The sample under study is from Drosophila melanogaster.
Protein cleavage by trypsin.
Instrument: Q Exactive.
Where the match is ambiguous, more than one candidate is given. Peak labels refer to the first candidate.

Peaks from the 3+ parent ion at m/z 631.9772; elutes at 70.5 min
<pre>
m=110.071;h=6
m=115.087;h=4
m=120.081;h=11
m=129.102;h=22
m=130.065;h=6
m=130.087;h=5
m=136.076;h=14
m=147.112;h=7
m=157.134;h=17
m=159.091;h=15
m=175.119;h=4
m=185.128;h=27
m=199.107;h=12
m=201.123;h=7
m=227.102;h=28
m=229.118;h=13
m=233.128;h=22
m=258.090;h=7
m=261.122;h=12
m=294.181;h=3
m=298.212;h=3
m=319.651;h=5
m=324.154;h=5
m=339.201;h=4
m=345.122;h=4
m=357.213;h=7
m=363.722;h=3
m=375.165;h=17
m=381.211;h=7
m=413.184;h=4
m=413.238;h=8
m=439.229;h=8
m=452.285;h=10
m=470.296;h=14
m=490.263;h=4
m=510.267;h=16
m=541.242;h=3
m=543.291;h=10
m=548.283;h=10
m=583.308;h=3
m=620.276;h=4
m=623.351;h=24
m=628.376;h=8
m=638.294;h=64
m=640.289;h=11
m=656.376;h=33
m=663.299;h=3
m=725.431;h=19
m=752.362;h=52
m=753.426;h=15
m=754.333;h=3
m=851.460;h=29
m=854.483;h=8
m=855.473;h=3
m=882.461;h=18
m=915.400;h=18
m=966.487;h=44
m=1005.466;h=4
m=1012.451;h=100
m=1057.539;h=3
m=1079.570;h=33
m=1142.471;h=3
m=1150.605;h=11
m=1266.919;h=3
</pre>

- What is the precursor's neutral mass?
  By the relation M = (m/z − 1.00728) × 3, M is 1892.910 Da.

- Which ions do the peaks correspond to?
  - 147.112: y1 +K
- 294.181: y2 +F
- 381.211: y3 +S
- 541.242: y4 +C(cam)
- 638.294: y5 +P
- 319.651: y5^2
- 915.400: y7 +YN
- 1012.451: y8 +P
- 229.118: b2 +LD
- 357.213: b3 +K
- 470.296: b4 +L
- 656.376: b5 +W
- 753.426: b6 +P
- 882.461: b7 +E
- 490.263: b8^2 +P
- 129.102: y1-H2O
- 130.087: y1-NH3
- 339.201: b3-H2O
- 452.285: b4-H2O
- 201.123: a2
- 628.376: a5
- 725.431: a6
- 199.107: PE-CO internal
- 227.102: PE internal
- 233.128: PY-CO internal
- 258.090: PC(cam) internal
- 261.122: PY internal
- 324.154: PEP internal
- 345.122: PC(cam)S internal
- 375.165: PYN internal
- 413.184: WPE internal
- 543.291: DKLW internal
- 120.081: Imm-F
- 136.076: Imm-Y
- 159.091: Imm-W

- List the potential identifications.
  LDKLWPEPYNPC(cam)SFK
Reliability: 0.99
Another precursor seems to contribute: LALDVEIATYR/2 at m/z 632.35, with y1 175.119, b2 185.128, b3 298.212, b4 413.238, y3 439.229, y4 510.267, y5 623.351, y7 851.460, y8 966.487, y9 1079.570, y10 1150.605